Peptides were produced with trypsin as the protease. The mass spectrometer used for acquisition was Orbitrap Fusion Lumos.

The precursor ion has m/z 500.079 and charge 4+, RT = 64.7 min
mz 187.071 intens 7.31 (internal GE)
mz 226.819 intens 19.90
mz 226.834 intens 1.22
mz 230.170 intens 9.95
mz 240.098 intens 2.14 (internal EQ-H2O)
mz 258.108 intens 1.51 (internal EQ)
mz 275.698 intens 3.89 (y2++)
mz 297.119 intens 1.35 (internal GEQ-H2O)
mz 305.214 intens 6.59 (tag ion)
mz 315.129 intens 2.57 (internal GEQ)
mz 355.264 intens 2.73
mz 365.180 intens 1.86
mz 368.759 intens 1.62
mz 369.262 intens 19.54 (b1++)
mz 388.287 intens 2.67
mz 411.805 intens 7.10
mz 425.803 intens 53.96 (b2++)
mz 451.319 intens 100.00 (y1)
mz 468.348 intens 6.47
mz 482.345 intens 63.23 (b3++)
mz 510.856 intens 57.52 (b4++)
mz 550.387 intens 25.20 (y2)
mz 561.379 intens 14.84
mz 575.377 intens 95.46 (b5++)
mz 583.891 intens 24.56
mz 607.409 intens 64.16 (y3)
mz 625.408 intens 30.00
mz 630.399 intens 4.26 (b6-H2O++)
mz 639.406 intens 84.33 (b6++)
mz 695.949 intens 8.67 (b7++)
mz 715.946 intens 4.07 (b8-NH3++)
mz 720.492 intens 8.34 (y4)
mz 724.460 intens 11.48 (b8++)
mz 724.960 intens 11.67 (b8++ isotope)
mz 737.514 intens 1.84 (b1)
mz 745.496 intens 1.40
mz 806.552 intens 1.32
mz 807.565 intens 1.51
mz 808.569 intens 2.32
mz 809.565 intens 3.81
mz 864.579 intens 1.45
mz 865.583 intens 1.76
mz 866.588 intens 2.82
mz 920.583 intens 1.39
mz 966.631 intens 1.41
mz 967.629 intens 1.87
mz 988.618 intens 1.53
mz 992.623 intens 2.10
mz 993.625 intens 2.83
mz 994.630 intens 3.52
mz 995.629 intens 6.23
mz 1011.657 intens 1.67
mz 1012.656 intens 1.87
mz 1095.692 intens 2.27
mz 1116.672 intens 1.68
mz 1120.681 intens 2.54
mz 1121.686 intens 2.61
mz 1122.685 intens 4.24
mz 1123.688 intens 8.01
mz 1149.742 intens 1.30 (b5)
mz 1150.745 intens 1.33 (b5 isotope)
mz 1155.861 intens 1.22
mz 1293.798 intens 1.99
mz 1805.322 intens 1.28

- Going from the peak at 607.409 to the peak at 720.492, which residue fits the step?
  The interval measures 113.083 and matches leucine or isoleucine (L/I), residue mass 113.084.

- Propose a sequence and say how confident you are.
  1. [TMTpro]-K[TMTpro]IIGEQLGVK[TMTpro] (confidence 99%)

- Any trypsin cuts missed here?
  Yes; the enzyme missed 1, after K1.